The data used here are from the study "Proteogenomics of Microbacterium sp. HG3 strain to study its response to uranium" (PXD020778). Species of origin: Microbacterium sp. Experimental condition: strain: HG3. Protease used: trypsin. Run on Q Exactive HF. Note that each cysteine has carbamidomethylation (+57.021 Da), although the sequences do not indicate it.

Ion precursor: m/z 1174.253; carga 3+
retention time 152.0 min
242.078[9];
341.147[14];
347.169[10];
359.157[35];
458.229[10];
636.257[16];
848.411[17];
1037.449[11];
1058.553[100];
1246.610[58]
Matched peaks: 242.078 [b3-H2O], 341.147 [b4-H2O], 347.169 [y3], 359.157 [b4], 458.229 [b5], 636.257 [y6], 848.411 [y8], 1058.553 [y10], 1246.610 [y12]
Peptide call: DGSVVAAGPIVDTLTAETLTDTFGMPIVLSSDDGR (low, 60%)
Neutral mass: 3519.737 Da